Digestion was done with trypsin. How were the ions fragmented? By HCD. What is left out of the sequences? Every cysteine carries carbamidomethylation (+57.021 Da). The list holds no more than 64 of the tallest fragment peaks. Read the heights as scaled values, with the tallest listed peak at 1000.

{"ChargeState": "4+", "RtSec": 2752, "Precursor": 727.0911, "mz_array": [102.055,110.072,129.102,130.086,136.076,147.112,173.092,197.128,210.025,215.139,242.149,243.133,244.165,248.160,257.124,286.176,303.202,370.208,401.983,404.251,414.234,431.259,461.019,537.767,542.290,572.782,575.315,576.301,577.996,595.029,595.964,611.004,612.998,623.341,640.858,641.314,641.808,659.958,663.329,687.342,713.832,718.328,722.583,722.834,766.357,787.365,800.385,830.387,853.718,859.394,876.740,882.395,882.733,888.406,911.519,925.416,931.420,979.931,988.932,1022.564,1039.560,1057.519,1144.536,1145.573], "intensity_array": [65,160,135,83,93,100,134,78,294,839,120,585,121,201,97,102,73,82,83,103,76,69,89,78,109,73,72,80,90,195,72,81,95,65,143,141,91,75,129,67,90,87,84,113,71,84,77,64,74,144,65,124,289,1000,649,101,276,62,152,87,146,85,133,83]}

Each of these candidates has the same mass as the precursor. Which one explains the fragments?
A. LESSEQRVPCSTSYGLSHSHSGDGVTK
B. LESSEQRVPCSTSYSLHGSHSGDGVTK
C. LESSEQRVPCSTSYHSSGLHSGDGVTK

Option C. The b and y ions that match come to 17 for A, 17 for B and 19 for C.

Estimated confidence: firm
Fragment matches:
* 147.112 = y1
* 248.160 = y2
* 404.251 = y4
* 576.301 = y6
* 663.329 = y7
* 800.385 = y8
* 1057.519 = y11
* 572.782 = y12²⁺
* 641.314 = y13²⁺
* 722.834 = y14²⁺
* 766.357 = y15²⁺
* 988.932 = y19²⁺
* 787.365 = y22³⁺
* 859.394 = y24³⁺
* 888.406 = y25³⁺
* 931.420 = y26³⁺
* 243.133 = b2
* 830.387 = b7
* 853.718 = b24³⁺
* 129.102 = y1-H2O
* 130.086 = y1-NH3
* 713.832 = y14-H2O²⁺
* 979.931 = y19-H2O²⁺
* 215.139 = a2
* 722.583 = parent-H2O⁴⁺
* 197.128 = internal VP
* 102.055 = immonium E
* 110.072 = immonium H
* 136.076 = immonium Y
Likely also present: TALQQPEAIEKPK [z=2] - b2 173.092, y2 244.165, b3 286.176, b4 414.234, b5 542.290, y8 911.519